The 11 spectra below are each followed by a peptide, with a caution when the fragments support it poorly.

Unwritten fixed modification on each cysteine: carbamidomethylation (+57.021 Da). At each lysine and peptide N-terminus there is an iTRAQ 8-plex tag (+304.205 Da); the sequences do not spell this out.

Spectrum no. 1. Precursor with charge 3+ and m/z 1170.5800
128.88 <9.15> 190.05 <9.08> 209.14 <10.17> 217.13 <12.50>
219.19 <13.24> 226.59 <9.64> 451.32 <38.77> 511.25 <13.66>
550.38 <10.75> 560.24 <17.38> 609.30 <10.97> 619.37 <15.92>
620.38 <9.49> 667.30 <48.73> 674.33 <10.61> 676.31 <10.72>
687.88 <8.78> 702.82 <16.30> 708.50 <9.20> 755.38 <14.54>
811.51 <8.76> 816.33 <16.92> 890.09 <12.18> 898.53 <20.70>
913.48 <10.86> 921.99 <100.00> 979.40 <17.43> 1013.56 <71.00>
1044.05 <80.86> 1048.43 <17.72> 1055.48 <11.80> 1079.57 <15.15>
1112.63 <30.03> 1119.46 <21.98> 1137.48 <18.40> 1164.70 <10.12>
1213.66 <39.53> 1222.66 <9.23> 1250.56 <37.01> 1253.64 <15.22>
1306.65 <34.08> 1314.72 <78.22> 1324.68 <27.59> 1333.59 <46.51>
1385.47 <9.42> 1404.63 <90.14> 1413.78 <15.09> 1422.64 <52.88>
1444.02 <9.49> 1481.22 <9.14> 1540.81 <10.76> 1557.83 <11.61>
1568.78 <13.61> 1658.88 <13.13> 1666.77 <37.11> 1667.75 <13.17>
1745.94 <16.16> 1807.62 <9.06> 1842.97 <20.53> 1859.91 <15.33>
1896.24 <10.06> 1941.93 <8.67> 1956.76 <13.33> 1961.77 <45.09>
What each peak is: no assignments
Proposed sequence: no peptide assigned

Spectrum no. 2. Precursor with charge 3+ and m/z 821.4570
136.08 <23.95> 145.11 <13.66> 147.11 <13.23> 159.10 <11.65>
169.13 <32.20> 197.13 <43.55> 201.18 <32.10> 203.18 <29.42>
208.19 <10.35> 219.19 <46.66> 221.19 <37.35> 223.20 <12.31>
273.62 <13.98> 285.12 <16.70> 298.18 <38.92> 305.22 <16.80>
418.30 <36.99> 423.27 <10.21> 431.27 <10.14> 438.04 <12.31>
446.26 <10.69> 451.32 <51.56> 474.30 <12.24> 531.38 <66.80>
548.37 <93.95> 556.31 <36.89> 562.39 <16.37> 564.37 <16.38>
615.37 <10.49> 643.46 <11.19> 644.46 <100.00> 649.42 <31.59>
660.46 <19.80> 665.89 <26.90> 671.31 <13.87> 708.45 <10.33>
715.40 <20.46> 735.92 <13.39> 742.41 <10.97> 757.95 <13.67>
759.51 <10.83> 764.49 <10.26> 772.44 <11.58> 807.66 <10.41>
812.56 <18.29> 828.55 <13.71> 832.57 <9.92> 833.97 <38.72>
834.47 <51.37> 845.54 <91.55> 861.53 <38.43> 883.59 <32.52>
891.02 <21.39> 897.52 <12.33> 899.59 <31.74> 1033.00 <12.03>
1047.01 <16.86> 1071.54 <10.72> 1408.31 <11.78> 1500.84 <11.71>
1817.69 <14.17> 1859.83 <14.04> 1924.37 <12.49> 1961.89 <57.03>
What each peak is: no assignments
Proposed sequence: none found

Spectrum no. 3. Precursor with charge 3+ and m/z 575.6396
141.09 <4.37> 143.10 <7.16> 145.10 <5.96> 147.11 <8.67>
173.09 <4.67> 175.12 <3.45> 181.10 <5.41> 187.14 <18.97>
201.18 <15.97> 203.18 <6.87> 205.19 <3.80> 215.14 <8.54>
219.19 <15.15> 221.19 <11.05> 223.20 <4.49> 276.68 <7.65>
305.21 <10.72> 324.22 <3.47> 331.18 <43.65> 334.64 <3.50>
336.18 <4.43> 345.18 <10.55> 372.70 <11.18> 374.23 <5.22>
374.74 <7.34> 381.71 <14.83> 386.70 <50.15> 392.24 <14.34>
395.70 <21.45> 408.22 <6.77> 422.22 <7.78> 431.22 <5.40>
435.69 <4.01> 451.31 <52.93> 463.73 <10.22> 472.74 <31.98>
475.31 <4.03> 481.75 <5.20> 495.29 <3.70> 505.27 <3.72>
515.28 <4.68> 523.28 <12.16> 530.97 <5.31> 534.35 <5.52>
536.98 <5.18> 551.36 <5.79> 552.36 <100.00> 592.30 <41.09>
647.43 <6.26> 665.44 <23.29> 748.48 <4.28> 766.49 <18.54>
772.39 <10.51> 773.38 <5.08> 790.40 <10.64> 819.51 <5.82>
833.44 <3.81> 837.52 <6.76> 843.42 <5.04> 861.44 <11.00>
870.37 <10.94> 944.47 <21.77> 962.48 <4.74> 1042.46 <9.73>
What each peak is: 451.31 = y1, 552.36 = y2, 276.68 = y2^2, 665.44 = y3, 766.49 = y4, 837.52 = y5, 392.24 = b1, 523.28 = b2, 534.35 = y2-H2O, 647.43 = y3-H2O, 324.22 = y3-H2O^2, 748.48 = y4-H2O, 374.74 = y4-H2O^2, 819.51 = y5-H2O, 505.27 = b2-H2O, 592.30 = b3-H3PO4, 790.40 = b5-H3PO4, 870.37 = b5-H2O, 861.44 = b6-H3PO4, 962.48 = b7-H3PO4, 1042.46 = b7-H2O, 173.09 = int TA, 187.14 = int TL-CO, 215.14 = int TL, 305.21 = intact tag
Proposed sequence: SMS(ph)PTATLTK [99%]
Molecular formula: C57[13C]14H126N17[15N]2O25PS | Theoretical neutral mass: 1723.9041 Da | Intensity explained: 50%

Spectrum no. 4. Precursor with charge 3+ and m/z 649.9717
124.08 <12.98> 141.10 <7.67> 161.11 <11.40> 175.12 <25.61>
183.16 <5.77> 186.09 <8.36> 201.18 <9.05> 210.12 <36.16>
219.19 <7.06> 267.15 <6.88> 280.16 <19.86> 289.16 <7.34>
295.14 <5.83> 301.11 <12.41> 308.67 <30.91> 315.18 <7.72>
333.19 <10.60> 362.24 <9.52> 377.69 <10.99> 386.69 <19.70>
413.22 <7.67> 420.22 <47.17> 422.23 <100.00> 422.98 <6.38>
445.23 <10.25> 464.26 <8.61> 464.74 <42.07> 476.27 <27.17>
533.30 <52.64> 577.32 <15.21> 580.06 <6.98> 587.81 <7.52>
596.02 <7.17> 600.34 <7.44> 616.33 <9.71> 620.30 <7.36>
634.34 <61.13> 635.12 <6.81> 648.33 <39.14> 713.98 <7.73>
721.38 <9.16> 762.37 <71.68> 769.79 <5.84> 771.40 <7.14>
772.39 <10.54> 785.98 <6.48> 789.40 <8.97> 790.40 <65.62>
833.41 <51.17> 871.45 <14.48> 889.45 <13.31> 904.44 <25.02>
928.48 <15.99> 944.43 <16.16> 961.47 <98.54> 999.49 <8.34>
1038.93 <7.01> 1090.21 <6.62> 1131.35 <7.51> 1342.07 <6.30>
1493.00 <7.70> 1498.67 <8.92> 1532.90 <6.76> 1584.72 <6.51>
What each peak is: 175.12 = y1, 333.19 = y3, 420.22 = y4, 533.30 = y5, 648.33 = y6, 762.37 = y7, 833.41 = y8, 904.44 = y9, 961.47 = y10, 362.24 = b1, 476.27 = b2, 577.32 = b3, 634.34 = b4, 721.38 = b5, 315.18 = y3-H2O, 944.43 = y10-NH3, 616.33 = b4-H2O, 790.40 = b6-H3PO4, 186.09 = int AN, 301.11 = int AND
Proposed sequence: GNTGSS(ph)VGAANDLSSAR [80%]; or GNTGS(ph)SVGAANDLSSAR [15%]

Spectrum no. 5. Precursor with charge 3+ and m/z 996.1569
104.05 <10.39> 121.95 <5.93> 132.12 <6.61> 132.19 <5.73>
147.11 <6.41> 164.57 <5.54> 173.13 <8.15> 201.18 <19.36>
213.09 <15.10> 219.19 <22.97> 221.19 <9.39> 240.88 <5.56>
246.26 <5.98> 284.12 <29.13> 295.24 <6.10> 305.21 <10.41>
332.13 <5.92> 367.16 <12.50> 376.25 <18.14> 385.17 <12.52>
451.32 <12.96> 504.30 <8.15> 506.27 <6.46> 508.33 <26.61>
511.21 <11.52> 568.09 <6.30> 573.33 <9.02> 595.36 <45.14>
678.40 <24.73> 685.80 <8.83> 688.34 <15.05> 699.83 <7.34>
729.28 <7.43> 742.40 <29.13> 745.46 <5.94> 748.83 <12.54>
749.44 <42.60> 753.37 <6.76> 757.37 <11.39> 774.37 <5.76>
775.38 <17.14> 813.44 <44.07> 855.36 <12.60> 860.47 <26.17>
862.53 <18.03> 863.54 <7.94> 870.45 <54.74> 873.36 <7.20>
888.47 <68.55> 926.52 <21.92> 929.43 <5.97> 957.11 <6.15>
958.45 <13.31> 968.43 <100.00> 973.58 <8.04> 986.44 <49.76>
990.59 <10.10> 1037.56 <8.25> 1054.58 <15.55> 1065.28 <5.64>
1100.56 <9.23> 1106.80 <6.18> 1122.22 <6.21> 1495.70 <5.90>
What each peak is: 451.32 = y1, 508.33 = y2, 595.36 = y3, 742.40 = y4, 813.44 = y5, 926.52 = y6, 1054.58 = y7, 376.25 = b1, 504.30 = b2, 873.36 = b5, 986.44 = b6, 678.40 = y4-CH4SO, 749.44 = y5-CH4SO, 862.53 = y6-CH4SO, 990.59 = y7-CH4SO, 1037.56 = y7-NH3, 573.33 = b3-H3PO4, 688.34 = b4-H3PO4, 775.38 = b5-H3PO4, 855.36 = b5-H2O, 888.47 = b6-H3PO4, 968.43 = b6-H2O, 1100.56 = b8-H3PO4, 958.45 = a6, 213.09 = int PD, 284.12 = int PDA, 385.17 = int PDAT, 104.05 = imm(M), 305.21 = intact tag, 863.54 = y6-CH4SO+i
Proposed sequence: AQS(ph)DSIPDATSGMSSLQLAM(ox)SGK [90%]
Molecular formula: C106[13C]14H205N32[15N]2O47PS2 | Theoretical neutral mass: 2985.4286 Da | Intensity explained: 68%

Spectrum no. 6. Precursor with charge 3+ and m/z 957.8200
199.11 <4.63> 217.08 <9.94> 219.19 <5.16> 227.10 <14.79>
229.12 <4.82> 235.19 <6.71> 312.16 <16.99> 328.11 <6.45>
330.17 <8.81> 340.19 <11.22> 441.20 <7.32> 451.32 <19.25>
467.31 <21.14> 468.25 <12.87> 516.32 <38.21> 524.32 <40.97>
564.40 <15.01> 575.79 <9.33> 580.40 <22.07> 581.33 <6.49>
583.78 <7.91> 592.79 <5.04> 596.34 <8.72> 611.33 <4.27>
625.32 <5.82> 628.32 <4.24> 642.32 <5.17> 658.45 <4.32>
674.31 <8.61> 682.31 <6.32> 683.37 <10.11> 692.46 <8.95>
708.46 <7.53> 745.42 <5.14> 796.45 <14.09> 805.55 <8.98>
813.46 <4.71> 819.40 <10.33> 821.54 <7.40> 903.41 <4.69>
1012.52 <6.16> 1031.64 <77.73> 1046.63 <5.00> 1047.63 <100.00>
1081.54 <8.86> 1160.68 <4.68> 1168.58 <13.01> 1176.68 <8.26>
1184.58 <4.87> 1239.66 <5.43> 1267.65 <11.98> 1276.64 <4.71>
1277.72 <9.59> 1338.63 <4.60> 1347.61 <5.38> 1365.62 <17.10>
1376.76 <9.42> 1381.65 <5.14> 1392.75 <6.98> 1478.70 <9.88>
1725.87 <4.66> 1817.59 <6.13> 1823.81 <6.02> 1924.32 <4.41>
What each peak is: no assignments
Proposed sequence: unidentified

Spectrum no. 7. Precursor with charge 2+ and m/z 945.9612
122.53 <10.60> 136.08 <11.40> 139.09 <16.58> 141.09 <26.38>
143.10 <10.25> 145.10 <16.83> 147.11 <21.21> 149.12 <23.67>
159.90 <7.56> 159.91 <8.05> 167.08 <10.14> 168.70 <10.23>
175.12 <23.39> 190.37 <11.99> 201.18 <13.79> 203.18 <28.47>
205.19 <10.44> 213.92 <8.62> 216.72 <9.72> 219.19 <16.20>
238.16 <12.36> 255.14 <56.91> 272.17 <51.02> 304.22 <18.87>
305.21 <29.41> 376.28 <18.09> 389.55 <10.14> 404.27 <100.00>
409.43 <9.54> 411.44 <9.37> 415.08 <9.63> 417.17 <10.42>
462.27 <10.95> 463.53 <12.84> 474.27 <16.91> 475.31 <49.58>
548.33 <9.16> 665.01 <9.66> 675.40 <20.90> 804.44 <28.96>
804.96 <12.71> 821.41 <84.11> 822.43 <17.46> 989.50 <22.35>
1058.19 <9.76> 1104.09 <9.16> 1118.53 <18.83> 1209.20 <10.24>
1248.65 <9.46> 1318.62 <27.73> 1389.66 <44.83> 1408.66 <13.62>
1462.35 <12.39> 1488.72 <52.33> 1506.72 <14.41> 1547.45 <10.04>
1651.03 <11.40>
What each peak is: 175.12 = y1, 272.17 = y2, 474.27 = y4, 821.41 = y7, 404.27 = b1, 475.31 = b2, 675.40 = b4, 804.44 = b5, 255.14 = y2-NH3, 989.50 = y9-H3PO4, 1118.53 = y10-H3PO4, 1318.62 = y12-H3PO4, 1389.66 = y13-H3PO4, 376.28 = a1, 136.08 = imm(Y), 305.21 = intact tag
Proposed sequence: VAAEEVS(ph)PSYTTPR [99%]
Molecular formula: C72[13C]7H128N20[15N]O30P | Theoretical neutral mass: 1889.9079 Da | Intensity explained: 52%

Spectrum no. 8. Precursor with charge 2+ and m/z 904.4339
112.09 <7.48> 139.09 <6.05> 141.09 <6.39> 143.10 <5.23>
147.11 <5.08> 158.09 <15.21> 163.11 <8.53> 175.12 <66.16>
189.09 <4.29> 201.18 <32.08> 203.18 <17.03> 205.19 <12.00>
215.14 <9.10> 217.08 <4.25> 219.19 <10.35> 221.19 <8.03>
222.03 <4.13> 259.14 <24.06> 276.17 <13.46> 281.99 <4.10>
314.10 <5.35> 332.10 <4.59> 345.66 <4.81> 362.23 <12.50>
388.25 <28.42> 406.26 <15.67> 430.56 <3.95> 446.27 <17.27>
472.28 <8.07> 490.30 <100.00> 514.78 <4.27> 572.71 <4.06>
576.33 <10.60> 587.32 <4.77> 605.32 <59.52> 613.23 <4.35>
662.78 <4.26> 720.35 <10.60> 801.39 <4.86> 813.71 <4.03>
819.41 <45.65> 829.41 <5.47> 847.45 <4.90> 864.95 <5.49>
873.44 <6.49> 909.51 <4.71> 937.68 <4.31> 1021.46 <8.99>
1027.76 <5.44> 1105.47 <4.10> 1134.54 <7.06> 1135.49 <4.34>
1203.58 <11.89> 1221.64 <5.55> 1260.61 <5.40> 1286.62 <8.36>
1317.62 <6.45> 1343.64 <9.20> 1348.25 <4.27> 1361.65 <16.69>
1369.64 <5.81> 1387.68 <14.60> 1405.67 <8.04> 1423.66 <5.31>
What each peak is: 175.12 = y1, 276.17 = y2, 490.30 = y4, 605.32 = y5, 720.35 = y6, 819.41 = y7, 1021.46 = y9, 1134.54 = y10, 406.26 = b1, 1203.58 = b8, 158.09 = y1-NH3, 259.14 = y2-NH3, 472.28 = y4-H2O, 587.32 = y5-H2O, 801.39 = y7-H2O, 576.33 = b3-H3PO4, 215.14 = int TL, 217.08 = int DT, 314.10 = int DDT-H2O, 332.10 = int DDT, 112.09 = imm(R-NH3)
Proposed sequence: TTS(ph)LSDVDDTLTR [65%]; or TT(ph)SLSDVDDTLTR [25%]

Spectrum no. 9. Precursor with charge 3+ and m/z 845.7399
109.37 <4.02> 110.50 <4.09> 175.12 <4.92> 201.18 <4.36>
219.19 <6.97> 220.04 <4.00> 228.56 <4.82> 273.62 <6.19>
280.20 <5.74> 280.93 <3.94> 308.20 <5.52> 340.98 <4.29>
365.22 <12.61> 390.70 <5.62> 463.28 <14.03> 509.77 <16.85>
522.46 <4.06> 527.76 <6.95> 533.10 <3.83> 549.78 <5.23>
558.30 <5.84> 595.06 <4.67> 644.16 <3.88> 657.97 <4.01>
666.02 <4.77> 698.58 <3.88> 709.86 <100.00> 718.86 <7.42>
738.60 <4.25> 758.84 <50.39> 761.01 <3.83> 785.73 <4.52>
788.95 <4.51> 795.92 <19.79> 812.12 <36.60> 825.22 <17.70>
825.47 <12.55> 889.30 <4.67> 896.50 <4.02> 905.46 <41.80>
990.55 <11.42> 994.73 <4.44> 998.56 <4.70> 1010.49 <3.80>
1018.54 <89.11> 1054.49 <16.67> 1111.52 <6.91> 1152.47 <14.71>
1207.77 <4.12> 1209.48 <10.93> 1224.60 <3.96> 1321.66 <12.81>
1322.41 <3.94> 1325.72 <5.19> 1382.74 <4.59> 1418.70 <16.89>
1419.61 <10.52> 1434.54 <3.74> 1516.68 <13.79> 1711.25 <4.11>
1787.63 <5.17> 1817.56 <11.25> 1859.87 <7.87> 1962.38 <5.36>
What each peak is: no assignments
Proposed sequence: unidentified

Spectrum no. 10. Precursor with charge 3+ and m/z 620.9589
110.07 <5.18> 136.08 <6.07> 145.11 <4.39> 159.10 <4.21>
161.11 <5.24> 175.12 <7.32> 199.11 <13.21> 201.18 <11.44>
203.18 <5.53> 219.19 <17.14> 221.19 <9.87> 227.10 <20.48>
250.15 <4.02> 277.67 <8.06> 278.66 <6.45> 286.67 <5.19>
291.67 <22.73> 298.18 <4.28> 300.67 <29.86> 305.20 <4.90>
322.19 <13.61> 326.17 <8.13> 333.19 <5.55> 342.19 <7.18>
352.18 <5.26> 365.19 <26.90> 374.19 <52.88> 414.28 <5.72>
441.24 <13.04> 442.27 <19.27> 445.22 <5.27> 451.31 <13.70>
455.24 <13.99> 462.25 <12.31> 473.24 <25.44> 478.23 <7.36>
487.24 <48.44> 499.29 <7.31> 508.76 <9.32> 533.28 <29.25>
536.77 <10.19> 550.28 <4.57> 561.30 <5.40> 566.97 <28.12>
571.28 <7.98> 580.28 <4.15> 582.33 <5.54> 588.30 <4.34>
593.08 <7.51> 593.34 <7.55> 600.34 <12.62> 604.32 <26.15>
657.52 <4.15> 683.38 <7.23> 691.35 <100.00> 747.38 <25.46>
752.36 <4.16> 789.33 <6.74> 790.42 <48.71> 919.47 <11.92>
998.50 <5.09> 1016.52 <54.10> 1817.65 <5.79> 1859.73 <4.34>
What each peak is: 175.12 = y1, 322.19 = y2, 789.33 = y7, 442.27 = b1, 499.29 = b2, 250.15 = b2^2, 600.34 = b3, 300.67 = b3^2, 747.38 = b4, 374.19 = b4^2, 487.24 = b6^2, 536.77 = b7^2, 462.25 = y4-H3PO4, 533.28 = y5-H3PO4, 604.32 = y6-H3PO4, 691.35 = y7-H3PO4, 790.42 = y8-H3PO4, 919.47 = y9-H3PO4, 1016.52 = y10-H3PO4, 508.76 = y10-H3PO4^2, 582.33 = b3-H2O, 291.67 = b3-H2O^2, 683.38 = b4-CH4SO, 365.19 = b4-H2O^2, 478.23 = b6-H2O^2, 571.28 = b8-H2O^2, 414.28 = a1, 588.30 = prec-H3PO4^3, 199.11 = int PE-CO, 227.10 = int PE, 326.17 = int PEV, 110.07 = imm(H)
Proposed sequence: HGTM(ox)PEVSAAAS(ph)FR [99%]
Molecular formula: C69[13C]7H122N22[15N]O27PS | Theoretical neutral mass: 1859.8544 Da | Intensity explained: 72%

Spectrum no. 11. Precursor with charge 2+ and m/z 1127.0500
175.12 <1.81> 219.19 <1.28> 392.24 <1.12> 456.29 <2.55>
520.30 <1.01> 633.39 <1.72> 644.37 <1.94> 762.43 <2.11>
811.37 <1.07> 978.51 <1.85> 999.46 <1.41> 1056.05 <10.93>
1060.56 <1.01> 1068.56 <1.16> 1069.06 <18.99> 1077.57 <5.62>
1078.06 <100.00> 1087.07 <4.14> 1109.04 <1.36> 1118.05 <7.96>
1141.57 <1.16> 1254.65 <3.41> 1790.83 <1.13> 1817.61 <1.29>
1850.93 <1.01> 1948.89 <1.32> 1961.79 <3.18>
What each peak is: 175.12 = y1, 456.29 = y4, 644.37 = y6, 811.37 = y7, 999.46 = y9, 1790.83 = y16, 392.24 = b1, 520.30 = b3, 633.39 = b4, 762.43 = b5, 978.51 = b7, 1141.57 = b8, 1254.65 = b9, 1078.06 = prec-H3PO4^2, 1118.05 = prec-H2O^2
Proposed sequence: SAGIESEYLSTS(ph)TSPALR [65%]; or SAGIESEYLSTSTS(ph)PALR [20%]; or SAGIESEYLS(ph)TSTSPALR [10%]

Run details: Sample source (organism): Phaeodactylum tricornutum. MS/MS acquired on LTQ Orbitrap Velos.